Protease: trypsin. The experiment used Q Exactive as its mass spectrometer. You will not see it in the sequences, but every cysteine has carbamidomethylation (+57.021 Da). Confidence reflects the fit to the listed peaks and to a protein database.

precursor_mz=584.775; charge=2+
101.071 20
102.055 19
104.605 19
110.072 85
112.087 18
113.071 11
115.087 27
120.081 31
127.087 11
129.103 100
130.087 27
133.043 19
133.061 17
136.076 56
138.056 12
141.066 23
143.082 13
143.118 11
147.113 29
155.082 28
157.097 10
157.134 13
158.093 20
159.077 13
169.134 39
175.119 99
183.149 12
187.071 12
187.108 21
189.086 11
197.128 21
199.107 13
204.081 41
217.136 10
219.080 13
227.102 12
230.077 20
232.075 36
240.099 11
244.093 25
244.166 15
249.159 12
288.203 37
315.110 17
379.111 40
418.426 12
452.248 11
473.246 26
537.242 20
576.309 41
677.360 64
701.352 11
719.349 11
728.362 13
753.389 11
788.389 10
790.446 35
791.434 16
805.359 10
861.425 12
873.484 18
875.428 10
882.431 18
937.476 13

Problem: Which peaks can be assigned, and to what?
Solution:
175.119: y1 +R
288.203: y2 +L
576.309: y6
677.360: y7 +T
790.446: y8 +I
937.476: y9 +M[Oxidation]
232.075: b2 +CA
379.111: b3 +M[Oxidation]
158.093: y1-NH3
873.484: y9-CH4SO
315.110: b3-CH4SO
133.043: a1
204.081: a2
112.087: immonium R-NH3

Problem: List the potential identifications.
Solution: CAM[Oxidation]ITGSSGLR, probability 0.99

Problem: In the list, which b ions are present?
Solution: b2 and b3.